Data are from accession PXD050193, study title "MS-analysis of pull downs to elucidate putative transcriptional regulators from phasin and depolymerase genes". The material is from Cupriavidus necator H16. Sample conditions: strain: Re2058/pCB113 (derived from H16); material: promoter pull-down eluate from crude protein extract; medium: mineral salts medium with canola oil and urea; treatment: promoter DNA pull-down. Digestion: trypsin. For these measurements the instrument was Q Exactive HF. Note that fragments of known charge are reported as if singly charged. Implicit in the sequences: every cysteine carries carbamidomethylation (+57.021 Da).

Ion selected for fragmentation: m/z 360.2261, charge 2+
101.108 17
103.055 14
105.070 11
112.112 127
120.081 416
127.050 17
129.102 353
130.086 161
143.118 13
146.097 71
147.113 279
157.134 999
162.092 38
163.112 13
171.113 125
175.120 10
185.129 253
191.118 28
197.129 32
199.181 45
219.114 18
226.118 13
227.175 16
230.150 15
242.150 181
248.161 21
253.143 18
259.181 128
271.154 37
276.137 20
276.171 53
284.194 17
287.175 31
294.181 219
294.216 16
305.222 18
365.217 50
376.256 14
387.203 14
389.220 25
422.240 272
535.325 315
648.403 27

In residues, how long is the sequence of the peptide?
Residues: 7.

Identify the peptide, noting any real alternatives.
ALLGAFK
Certainty: confident

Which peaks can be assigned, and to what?
147.113 -> y1 | 294.181 -> y2 | 365.217 -> y3 | 422.240 -> y4 | 535.325 -> y5 | 648.403 -> y6 | 185.129 -> b2 | 129.102 -> y1-H2O | 130.086 -> y1-NH3 | 276.171 -> y2-H2O | 157.134 -> a2 | 143.118 -> internal LG-CO | 171.113 -> internal LG | 191.118 -> internal AF-CO | 199.181 -> internal LL-CO | 219.114 -> internal AF | 227.175 -> internal LL | 242.150 -> internal LGA | 389.220 -> internal LGAF | 101.108 -> immonium K | 120.081 -> immonium F

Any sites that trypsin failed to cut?
None present.

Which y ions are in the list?
y1, y2, y3, y4, y5 and y6.